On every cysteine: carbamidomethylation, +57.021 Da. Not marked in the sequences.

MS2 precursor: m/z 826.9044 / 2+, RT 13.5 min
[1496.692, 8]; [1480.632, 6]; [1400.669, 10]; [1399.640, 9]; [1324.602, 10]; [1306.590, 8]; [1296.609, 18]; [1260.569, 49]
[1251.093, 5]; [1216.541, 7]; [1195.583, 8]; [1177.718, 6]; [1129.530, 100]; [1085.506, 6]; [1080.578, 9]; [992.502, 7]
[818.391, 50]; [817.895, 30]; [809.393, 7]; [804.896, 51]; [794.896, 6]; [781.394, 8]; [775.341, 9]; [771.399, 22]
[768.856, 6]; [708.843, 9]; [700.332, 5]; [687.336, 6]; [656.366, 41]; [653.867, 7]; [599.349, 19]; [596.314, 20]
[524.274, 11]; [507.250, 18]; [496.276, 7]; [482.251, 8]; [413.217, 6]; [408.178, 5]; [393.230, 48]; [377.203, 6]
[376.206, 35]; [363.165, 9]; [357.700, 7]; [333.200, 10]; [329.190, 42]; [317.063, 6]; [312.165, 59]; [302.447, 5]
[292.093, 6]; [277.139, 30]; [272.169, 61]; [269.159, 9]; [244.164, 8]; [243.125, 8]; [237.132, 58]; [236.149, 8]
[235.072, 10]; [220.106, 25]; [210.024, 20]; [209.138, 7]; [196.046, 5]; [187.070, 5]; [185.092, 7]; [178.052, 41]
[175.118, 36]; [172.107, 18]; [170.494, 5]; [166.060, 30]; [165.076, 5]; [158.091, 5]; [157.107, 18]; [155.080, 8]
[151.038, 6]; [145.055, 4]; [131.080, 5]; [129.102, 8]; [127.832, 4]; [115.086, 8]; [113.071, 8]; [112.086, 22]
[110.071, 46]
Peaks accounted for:
175.118  y1 +R
329.190  y3 +PG
775.341  y8
1129.530  y12
1260.569  y13 +M
708.843  y14++ +R
237.132  b2 +VH
393.230  b3 +R
524.274  b4 +M
992.502  b10
1324.602  b13 +CAT
157.107  y1-H2O
158.091  y1-NH3
312.165  y3-NH3
413.217  y4-NH3
1399.640  y14-NH3
700.332  y14-NH3++
768.856  y15-NH3++
376.206  b3-NH3
507.250  b4-NH3
1306.590  b13-H2O
209.138  a2
496.276  a4
1296.609  a13
817.895  p-H2O++
818.391  p-NH3++
155.080  int(PG)
110.071  imm H
112.086  imm R-NH3
Call: VHRMPGSIGGCATPGR
Conf.: high
Share of listed intensity explained: 53%
Bond coverage: 7 of 15
Protein match: Large ribosomal subunit protein uL3 (rplC, Q9L0E0)
Protein positions: 143-158
Species: Streptomyces coelicolor
Order not fixed by the main ion series: V1-H2, P5-I8, C11-T13, P14-G15

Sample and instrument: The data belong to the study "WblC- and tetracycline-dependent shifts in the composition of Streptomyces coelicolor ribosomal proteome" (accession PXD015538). Organism: Streptomyces coelicolor A3(2). Experimental condition: strain: A3(2); material: 70S ribosome fraction; genotype: wild type; treatment: untreated. The sample was digested using trypsin. MS/MS on Q Exactive, fragmentation by HCD.